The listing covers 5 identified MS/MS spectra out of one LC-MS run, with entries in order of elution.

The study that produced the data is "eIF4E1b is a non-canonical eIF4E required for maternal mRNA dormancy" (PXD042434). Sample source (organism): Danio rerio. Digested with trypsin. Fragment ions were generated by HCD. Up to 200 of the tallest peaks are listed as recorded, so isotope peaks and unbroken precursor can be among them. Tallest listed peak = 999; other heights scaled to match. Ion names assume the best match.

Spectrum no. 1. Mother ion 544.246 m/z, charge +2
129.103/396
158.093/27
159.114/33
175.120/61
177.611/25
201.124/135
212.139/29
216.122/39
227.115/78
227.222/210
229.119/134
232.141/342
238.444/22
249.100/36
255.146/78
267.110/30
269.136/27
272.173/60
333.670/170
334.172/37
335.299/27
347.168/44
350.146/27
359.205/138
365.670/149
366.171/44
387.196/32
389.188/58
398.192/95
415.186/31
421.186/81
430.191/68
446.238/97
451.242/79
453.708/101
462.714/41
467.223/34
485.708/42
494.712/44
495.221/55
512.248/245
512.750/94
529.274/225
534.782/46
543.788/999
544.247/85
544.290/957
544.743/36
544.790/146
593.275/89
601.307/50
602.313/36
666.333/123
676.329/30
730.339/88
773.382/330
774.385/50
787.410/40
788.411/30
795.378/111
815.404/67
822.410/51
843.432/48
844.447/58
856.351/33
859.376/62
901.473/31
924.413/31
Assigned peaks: 175.120 (y1 +R), 232.141 (y2 +G), 347.168 (y3 +D), 446.238 (y4 +V), 593.275 (y5 +M[Oxidation]), 730.339 (y6 +H), 365.670 (y6^2+), 859.376 (y7 +E), 430.191 (y7^2+), 494.712 (y8^2+ +E), 229.119 (b2 +VE), 495.221 (b4 +EH), 856.351 (b7 +M[Oxidation]VD), 158.093 (y1-17), 529.274 (y5-64), 666.333 (y6-64), 333.670 (y6-64^2+), 795.378 (y7-64), 398.192 (y7-64^2+), 421.186 (y7-18^2+), 462.714 (y8-64^2+), 485.708 (y8-18^2+), 201.124 (a2), 467.223 (a4), 512.248 (parent-64^2+), 544.247 (parent^2+), 334.172 (y6-64^2+ iso1), 366.171 (y6^2+ iso1), 512.750 (parent-64^2+ iso1)
Top hit: VEEHM[Oxidation]VDGR, 99%
Calculated monoisotopic mass: 1086.4764 Da
Protein match: RNA-splicing ligase RtcB homolog (rtcb, Q6NZS4)

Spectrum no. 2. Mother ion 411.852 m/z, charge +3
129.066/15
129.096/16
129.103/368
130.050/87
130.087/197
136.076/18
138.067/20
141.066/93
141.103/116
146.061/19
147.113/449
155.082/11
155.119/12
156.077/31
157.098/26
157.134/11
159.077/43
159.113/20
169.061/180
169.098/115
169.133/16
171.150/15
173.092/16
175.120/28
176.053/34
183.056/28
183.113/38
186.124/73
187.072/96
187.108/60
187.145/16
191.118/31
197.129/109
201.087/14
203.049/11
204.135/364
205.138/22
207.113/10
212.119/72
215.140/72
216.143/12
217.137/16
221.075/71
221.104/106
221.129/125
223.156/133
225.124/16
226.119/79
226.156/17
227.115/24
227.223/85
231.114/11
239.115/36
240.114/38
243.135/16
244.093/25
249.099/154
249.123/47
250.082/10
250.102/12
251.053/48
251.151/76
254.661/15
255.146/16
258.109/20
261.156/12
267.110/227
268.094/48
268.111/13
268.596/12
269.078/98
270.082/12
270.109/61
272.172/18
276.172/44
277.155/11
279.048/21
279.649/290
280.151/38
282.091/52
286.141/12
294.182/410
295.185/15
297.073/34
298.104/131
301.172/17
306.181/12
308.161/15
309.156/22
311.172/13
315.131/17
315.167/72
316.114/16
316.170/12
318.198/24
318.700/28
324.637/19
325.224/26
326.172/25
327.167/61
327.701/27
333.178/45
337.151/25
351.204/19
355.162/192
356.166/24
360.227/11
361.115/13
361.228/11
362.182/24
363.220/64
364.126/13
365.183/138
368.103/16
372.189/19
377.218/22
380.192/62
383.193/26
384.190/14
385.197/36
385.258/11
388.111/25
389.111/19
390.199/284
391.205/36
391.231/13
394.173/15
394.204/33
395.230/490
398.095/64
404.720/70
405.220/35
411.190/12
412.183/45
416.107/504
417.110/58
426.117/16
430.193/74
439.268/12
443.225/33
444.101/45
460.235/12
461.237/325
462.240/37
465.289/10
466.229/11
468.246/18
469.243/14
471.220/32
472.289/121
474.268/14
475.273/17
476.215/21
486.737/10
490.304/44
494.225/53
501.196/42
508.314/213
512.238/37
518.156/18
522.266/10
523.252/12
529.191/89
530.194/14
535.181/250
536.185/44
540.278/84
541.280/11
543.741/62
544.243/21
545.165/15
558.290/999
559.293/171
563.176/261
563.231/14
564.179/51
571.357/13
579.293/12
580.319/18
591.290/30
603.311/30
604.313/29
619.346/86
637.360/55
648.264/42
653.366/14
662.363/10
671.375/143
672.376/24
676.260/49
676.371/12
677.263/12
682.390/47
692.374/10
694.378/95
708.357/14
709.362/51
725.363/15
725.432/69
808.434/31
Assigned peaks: 147.113 (y1 +K), 204.135 (y2 +G), 333.178 (y3 +E), 390.199 (y4 +G), 461.237 (y5 +A), 558.290 (y6 +P), 279.649 (y6^2+), 671.375 (y7 +I), 808.434 (y8 +H), 404.720 (y8^2+), 469.243 (y9^2+ +E), 543.741 (y10^2+ +C[+45.9877]), 297.073 (b2 +FC[+45.9877]), 426.117 (b3 +E), 563.176 (b4 +H), 282.091 (b4^2+), 676.260 (b5 +I), 129.103 (y1-18), 130.087 (y1-17), 186.124 (y2-18), 187.108 (y2-17), 315.167 (y3-18), 372.189 (y4-18), 443.225 (y5-18), 540.278 (y6-18), 653.366 (y7-18), 460.235 (y9-18^2+), 545.165 (b4-18), 269.078 (a2), 535.181 (a4), 648.264 (a5), 226.119 (internal PAG), 244.093 (internal GEG), 258.109 (internal AGE), 315.131 (internal AGEG), 355.162 (internal PAGE), 362.182 (internal EHI-18), 380.192 (internal EHI), 398.095 (internal C[+45.9877]EH-18), 412.183 (internal PAGEG), 416.107 (internal C[+45.9877]EH), 529.191 (internal C[+45.9877]EHI), 205.138 (y2 iso1), 270.082 (a2 iso1), 280.151 (y6^2+ iso1), 316.170 (y3-18 iso1), 356.166 (internal PAGE iso1), 391.205 (y4 iso1), 405.220 (y8^2+ iso1), 417.110 (internal C[+45.9877]EH iso1), 462.240 (y5 iso1), 530.194 (internal C[+45.9877]EHI iso1), 536.185 (a4 iso1), 541.280 (y6-18 iso1), 544.243 (y10^2+ iso1), 559.293 (y6 iso1), 564.179 (b4 iso1), 672.376 (y7 iso1), 677.263 (b5 iso1)
Top hit: FC[+45.9877]EHIPAGEGK, 90%
Protein match: Golgi apparatus protein 1 (glg1a, A0A8M1PU45)
Probably mixed in: EGELTFK [z=2] - 187.072 (b2), 294.182 (y2), 316.114 (b3), 395.230 (y3), 508.314 (y4), 637.360 (y5), 694.378 (y6)

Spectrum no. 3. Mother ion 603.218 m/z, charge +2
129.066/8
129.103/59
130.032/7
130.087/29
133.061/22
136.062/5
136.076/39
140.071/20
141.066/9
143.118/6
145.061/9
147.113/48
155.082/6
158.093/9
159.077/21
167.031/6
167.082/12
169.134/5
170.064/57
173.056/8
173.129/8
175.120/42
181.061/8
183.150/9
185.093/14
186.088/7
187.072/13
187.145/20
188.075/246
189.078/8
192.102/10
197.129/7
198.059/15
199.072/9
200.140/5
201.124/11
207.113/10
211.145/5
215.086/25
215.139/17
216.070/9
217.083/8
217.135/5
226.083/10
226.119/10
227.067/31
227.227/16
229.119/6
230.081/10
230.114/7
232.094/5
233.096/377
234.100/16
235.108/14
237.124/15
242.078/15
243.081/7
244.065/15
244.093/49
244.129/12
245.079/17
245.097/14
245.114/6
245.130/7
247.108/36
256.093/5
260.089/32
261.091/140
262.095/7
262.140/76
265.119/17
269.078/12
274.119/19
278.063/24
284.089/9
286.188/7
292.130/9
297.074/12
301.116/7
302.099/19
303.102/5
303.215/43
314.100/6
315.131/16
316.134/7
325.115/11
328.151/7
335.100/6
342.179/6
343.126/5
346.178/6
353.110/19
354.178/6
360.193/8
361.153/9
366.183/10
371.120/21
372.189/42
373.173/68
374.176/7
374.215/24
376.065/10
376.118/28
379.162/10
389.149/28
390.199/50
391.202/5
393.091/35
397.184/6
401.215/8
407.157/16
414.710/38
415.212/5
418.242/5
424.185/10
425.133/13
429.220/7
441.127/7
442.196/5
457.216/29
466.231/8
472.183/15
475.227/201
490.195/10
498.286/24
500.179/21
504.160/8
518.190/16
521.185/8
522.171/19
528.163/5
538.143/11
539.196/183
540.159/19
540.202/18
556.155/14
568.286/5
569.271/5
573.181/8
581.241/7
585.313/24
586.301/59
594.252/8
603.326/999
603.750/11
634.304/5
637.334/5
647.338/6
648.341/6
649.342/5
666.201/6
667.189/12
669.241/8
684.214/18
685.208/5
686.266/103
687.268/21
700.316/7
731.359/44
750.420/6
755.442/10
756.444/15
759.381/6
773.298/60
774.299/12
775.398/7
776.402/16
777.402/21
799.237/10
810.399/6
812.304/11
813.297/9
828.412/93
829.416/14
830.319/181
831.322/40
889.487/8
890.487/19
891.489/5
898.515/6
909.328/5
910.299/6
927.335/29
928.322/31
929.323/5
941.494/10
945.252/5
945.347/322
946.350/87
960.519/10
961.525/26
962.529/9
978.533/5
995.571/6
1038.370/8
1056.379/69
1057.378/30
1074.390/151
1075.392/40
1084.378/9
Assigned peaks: 147.113 (y1 +K), 262.140 (y2 +D), 390.199 (y3 +Q), 539.196 (y4 +C[+45.9877]), 686.266 (y5 +F), 773.298 (y6 +S), 830.319 (y7 +G), 945.347 (y8 +D), 1074.390 (y9 +E), 261.091 (b2 +ME), 376.118 (b3 +D), 129.103 (y1-18), 130.087 (y1-17), 244.129 (y2-18), 245.114 (y2-17), 372.189 (y3-18), 373.173 (y3-17), 521.185 (y4-18), 522.171 (y4-17), 669.241 (y5-17), 812.304 (y7-18), 813.297 (y7-17), 927.335 (y8-18), 928.322 (y8-17), 1056.379 (y9-18), 233.096 (a2), 145.061 (internal GS), 173.056 (internal DG), 207.113 (internal SF-28), 217.083 (internal ED-28), 227.067 (internal ED-18), 235.108 (internal SF), 242.078 (internal DGS-18), 244.093 (internal QD), 245.079 (internal ED), 260.089 (internal DGS), 269.078 (internal FC[+45.9877]-28), 274.119 (internal GSF-18), 278.063 (internal C[+45.9877]Q), 284.089 (internal EDG-18), 292.130 (internal GSF), 297.074 (internal FC[+45.9877]), 302.099 (internal EDG), 393.091 (internal C[+45.9877]QD), 407.157 (internal DGSF), 425.133 (internal FC[+45.9877]Q), 441.127 (internal GSFC[+45.9877]), 540.159 (internal FC[+45.9877]QD), 234.100 (a2 iso1), 245.097 (internal QD iso1), 262.095 (b2 iso1), 303.102 (internal EDG iso1), 374.176 (y3-17 iso1), 391.202 (y3 iso1), 540.202 (y4 iso1), 687.268 (y5 iso1), 774.299 (y6 iso1), 831.322 (y7 iso1), 929.323 (y8-17 iso1), 946.350 (y8 iso1), 1057.378 (y9-18 iso1), 1075.392 (y9 iso1)
Top hit: MEDGSFC[+45.9877]QDK, 90%
Protein match: Signal recognition particle 19 kDa protein (srp19, Q7T3C9)

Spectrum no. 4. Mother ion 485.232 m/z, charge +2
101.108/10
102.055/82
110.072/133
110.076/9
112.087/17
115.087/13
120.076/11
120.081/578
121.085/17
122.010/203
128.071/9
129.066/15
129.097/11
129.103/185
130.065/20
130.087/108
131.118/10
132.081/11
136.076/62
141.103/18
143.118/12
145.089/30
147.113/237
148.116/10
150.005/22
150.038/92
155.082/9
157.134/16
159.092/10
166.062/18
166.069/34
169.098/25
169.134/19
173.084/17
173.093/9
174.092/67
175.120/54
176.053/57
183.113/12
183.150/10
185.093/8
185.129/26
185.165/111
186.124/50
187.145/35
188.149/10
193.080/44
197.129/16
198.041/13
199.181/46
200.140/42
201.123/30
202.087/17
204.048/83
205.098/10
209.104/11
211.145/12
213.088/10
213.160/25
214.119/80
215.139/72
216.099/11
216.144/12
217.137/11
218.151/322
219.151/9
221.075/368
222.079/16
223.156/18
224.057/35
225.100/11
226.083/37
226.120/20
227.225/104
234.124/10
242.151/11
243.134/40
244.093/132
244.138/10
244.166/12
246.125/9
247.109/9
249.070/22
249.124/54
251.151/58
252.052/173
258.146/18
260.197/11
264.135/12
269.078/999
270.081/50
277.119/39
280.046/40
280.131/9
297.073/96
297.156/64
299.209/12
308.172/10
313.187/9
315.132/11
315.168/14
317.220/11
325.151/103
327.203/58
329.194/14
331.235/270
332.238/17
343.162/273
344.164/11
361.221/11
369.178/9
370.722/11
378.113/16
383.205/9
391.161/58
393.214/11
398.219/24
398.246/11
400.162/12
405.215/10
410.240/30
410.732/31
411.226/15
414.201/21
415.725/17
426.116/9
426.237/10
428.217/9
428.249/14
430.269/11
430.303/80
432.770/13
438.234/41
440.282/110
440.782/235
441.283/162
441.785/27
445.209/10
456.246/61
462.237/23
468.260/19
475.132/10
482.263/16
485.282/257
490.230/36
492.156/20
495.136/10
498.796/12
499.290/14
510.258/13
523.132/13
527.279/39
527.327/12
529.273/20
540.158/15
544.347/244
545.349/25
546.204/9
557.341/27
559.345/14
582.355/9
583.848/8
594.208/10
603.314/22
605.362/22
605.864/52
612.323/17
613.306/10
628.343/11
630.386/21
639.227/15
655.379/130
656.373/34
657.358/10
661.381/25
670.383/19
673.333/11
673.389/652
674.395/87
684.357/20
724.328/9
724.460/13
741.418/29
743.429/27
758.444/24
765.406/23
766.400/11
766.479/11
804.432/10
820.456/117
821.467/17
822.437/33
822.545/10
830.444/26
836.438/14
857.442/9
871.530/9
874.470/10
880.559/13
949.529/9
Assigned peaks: 147.113 (y1 +K), 218.151 (y2 +A), 331.235 (y3 +L), 430.303 (y4 +V), 544.347 (y5 +N), 673.389 (y6 +E), 820.456 (y7 +F), 410.732 (y7^2+), 297.073 (b2 +C[+45.9877]F), 426.116 (b3 +E), 540.158 (b4 +N), 639.227 (b5 +V), 129.103 (y1-18), 130.087 (y1-17), 200.140 (y2-18), 201.123 (y2-17), 655.379 (y6-18), 523.132 (b4-17), 122.010 (a1), 269.078 (a2), 157.134 (internal LA-28), 185.129 (internal LA), 185.165 (internal VL-28), 186.124 (internal NV-28), 213.160 (internal VL), 214.119 (internal NV), 216.099 (internal EN-28), 226.083 (internal EN-18), 244.093 (internal EN), 249.124 (internal FE-28), 277.119 (internal FE), 325.151 (internal ENV-18), 327.203 (internal NVL), 343.162 (internal ENV), 391.161 (internal FEN), 456.246 (internal ENVL), 490.230 (internal FENV), 101.108 (immonium K), 102.055 (immonium E), 120.081 (immonium F), 121.085 (immonium F iso1), 148.116 (y1 iso1), 270.081 (a2 iso1), 332.238 (y3 iso1), 344.164 (internal ENV iso1), 545.349 (y5 iso1), 674.395 (y6 iso1), 821.467 (y7 iso1)
Top hit: C[+45.9877]FENVLAK, 90%
Protein match: Glutathione S-transferase (gstp1.2, Q9DDU5)

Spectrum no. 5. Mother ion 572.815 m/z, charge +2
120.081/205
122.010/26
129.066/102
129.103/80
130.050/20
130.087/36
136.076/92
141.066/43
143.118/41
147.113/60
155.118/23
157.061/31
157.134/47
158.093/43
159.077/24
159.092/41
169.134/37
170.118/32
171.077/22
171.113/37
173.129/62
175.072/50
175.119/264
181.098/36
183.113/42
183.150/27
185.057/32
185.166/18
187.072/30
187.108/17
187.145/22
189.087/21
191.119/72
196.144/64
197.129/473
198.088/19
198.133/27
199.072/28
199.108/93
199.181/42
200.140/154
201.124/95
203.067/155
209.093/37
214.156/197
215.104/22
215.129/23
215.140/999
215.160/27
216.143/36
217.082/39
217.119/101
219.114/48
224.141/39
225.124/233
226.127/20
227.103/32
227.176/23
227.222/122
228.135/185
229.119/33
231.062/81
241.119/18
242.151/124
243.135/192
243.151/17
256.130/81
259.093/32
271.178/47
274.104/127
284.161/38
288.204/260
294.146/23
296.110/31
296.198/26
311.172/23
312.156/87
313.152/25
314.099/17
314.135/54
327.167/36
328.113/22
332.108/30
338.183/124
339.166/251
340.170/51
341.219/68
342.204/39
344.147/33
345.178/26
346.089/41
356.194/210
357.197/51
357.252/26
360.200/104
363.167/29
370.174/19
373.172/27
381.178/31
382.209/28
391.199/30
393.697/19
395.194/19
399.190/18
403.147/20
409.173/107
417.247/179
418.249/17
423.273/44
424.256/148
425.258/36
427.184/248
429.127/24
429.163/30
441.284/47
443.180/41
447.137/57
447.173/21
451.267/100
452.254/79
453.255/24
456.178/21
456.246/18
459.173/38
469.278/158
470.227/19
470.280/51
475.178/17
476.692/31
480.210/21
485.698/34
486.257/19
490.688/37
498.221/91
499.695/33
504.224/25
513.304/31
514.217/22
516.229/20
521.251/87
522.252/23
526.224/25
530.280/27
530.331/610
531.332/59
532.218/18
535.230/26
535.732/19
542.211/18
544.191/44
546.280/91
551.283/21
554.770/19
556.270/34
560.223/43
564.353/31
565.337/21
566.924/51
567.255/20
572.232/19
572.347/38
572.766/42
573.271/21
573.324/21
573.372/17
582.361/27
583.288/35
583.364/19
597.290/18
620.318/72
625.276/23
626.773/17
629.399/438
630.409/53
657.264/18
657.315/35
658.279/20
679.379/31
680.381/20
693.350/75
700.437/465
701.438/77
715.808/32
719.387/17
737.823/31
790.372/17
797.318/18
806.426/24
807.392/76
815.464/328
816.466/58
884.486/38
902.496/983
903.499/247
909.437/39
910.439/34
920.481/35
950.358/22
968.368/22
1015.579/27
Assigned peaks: 175.119 (y1 +R), 288.204 (y2 +L), 417.247 (y3 +E), 530.331 (y4 +L), 629.399 (y5 +V), 700.437 (y6 +A), 815.464 (y7 +D), 902.496 (y8 +S), 1015.579 (y9 +L), 243.135 (b2 +EL), 516.229 (b5 +SDA), 158.093 (y1-17), 271.178 (y2-17), 513.304 (y4-17), 884.486 (y8-18), 225.124 (b2-18), 312.156 (b3-18), 427.184 (b4-18), 498.221 (b5-18), 597.290 (b6-18), 215.140 (a2), 143.118 (internal AV-28), 159.077 (internal DA-28), 171.113 (internal AV), 173.129 (internal LS-28), 175.072 (internal SD-28), 183.113 (internal LS-18), 185.057 (internal SD-18), 187.072 (internal DA), 201.124 (internal LS), 203.067 (internal SD), 274.104 (internal SDA), 342.204 (internal VLE), 373.172 (internal SDAV), 216.143 (a2 iso1), 226.127 (b2-18 iso1), 418.249 (y3 iso1), 531.332 (y4 iso1), 701.438 (y6 iso1), 816.466 (y7 iso1), 903.499 (y8 iso1)
Top hit: ELSDAVLELR, 99%
Calculated monoisotopic mass: 1143.6136 Da
Protein match: Core histone macro-H2A.1 isoform X1 (macroh2a1, A0AC58I9Y6)